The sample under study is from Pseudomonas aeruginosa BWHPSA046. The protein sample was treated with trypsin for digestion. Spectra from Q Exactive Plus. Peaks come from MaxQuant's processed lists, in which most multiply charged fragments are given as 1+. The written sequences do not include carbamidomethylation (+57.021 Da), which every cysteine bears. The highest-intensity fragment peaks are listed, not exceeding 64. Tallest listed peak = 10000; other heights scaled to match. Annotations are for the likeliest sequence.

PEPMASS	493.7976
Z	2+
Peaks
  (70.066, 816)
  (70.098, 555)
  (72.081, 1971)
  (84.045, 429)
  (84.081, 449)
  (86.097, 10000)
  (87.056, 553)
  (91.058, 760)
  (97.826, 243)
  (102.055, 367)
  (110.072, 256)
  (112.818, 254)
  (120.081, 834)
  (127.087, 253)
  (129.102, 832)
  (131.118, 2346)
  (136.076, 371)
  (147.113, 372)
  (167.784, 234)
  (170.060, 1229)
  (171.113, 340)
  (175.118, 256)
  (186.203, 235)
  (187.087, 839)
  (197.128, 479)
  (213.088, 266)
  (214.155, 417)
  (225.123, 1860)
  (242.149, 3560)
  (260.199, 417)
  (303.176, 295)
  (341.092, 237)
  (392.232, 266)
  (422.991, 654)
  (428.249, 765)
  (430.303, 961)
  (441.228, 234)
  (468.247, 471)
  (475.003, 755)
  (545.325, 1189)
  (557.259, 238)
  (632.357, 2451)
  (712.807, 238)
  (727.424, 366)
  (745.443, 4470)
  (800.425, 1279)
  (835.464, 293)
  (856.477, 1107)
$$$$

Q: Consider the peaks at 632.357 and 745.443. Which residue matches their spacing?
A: Difference 113.086, in line with leucine or isoleucine (L/I) (residue mass 113.084).

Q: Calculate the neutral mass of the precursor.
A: A neutral mass of 985.581 Da follows from (m/z − 1.00728) × 2.

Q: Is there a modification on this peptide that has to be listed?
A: Yes. Mods: deamidation on N5.

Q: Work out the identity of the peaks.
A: y1 (147.113), y2 (260.199), y4 (430.303), y5 (545.325), y6 (632.357), y7 (745.443), b2 (242.149), y1-H2O (129.102), y7-H2O (727.424), y8-NH3 (856.477), y8-H2O++ (428.249), b2-NH3 (225.123), a2 (214.155), internal GL (171.113), imm Q-NH3 (84.045), imm K-NH3 (84.081), imm L/I (86.097)

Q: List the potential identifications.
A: LQLSN(deam)GLLK, probability 99%

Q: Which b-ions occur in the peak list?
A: b2.

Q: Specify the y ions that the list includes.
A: y1, y2, y4, y5, y6 and y7.

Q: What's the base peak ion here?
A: The ion at m/z 86.097 is imm L/I, corresponding to the immonium ion of leucine or isoleucine.

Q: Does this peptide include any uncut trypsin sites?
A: It has none.